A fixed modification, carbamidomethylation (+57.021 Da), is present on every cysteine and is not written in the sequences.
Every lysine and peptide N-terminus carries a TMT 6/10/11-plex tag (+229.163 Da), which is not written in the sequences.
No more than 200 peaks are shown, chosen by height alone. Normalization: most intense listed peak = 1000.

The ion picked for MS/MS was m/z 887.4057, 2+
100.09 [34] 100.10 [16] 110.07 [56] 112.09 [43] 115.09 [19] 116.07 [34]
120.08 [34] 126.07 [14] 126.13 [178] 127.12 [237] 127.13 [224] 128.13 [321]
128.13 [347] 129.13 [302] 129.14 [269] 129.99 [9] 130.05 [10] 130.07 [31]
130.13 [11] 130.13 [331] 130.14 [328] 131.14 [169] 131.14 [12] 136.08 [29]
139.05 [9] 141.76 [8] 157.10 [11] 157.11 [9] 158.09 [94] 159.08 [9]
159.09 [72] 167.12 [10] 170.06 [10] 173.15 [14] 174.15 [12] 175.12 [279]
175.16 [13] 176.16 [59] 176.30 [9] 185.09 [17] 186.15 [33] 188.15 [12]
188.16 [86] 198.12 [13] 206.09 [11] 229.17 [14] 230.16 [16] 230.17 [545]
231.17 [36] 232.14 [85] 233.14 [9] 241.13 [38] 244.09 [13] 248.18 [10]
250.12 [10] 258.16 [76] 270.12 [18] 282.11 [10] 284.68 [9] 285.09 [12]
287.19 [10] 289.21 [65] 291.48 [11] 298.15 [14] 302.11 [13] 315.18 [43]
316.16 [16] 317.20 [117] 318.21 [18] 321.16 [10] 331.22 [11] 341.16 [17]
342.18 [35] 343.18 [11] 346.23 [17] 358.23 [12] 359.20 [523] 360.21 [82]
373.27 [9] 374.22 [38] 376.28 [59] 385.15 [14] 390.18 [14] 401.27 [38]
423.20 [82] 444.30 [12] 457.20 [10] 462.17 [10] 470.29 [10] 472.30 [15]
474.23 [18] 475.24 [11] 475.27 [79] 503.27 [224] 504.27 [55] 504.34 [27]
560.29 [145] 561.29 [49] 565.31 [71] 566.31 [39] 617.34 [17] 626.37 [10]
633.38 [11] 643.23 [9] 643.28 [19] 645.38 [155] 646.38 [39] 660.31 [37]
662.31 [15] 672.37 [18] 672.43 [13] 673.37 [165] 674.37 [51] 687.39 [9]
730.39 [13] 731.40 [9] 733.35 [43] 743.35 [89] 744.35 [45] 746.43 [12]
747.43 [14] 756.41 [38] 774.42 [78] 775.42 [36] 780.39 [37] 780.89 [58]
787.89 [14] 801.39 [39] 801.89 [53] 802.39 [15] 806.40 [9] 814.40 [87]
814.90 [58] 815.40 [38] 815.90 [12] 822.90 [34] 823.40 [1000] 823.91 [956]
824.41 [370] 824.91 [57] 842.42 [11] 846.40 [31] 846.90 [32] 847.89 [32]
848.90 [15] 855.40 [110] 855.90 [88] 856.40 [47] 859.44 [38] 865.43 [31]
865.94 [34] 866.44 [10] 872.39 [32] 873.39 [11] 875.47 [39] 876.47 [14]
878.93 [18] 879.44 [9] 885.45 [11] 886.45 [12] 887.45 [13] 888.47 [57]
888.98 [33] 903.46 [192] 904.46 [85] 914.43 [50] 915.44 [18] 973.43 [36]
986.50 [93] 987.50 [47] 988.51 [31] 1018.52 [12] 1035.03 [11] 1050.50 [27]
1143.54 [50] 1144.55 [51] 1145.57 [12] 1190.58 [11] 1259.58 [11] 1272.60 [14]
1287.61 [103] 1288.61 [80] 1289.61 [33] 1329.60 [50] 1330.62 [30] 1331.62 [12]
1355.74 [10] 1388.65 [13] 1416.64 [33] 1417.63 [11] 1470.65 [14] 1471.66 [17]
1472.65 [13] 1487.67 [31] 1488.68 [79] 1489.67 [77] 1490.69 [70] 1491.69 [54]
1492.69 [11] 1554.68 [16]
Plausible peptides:
  SGEGITEM[Oxidation]WDTM[Oxidation]R [secure]
Molecular formula: C70[13C]4H117N18[15N]O27S2 | Matched intensity: 55% | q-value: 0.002 | Neutral mass: 1772.797 Da | Residues the ladder does not order: W9-D10, T11-M12
What each peak is: [(230.17, "whole tag"), (359.20, "y3-CH4SO"), (128.13, "reporter ion"), (130.13, "reporter ion"), (130.14, "reporter ion"), (128.13, "reporter ion"), (129.13, "reporter ion"), (175.12, "y1"), (129.14, "reporter ion"), (127.12, "reporter ion"), (503.27, "b3"), (127.13, "reporter ion"), (903.46, "b7"), (126.13, "reporter ion"), (131.14, "reporter ion"), (673.37, "b5"), (645.38, "a5"), (560.29, "b4"), (317.20, "b1"), (855.40, "prec-CH4SO^2+"), (1287.61, "b10-CH4SO"), (158.09, "y1-NH3"), (986.50, "b8-CH4SO"), (855.90, "prec-CH4SO^2+ M+1"), (904.46, "b7 M+1"), (423.20, "y3"), (360.21, "y3-CH4SO M+1"), (1288.61, "b10-CH4SO M+1"), (475.27, "a3"), (774.42, "b6"), (258.16, "y2-CH4SO"), (159.09, "immonium W"), (289.21, "a1"), (504.27, "b3 M+1"), (674.37, "b5 M+1"), (561.29, "b4 M+1"), (987.50, "b8-CH4SO M+1"), (856.40, "prec-CH4SO^2+ M+2"), (112.09, "immonium R-NH3"), (646.38, "a5 M+1"), (875.47, "a7"), (374.22, "b2"), (756.41, "b6-H2O"), (660.31, "y5-CH4SO"), (231.17, "whole tag M+1"), (775.42, "b6 M+1"), (1289.61, "b10-CH4SO M+2"), (988.51, "b8-CH4SO M+2"), (1050.50, "b8"), (474.23, "y4-CH4SO"), (318.21, "b1 M+1"), (346.23, "a2"), (876.47, "a7 M+1"), (244.09, "internal GEG"), (887.45, "b7-H2O M+2"), (1388.65, "b11-CH4SO"), (131.14, "reporter ion"), (886.45, "b7-H2O M+1"), (885.45, "b7-H2O"), (130.13, "reporter ion"), (157.11, "y1-H2O")]

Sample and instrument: Sample organism: Mus musculus. Experimental condition: strain: C57BL/6 background; material: tibialis anterior muscle; health: mixed: healthy and Duchenne muscular dystrophy models; time: 16 weeks of age; multiplexed genotypes: wild type, mdx, mdx52 (3 mice each); fraction: IEF fraction 23. The peptides result from digestion with trypsin. MS/MS on Q Exactive, fragmentation by HCD.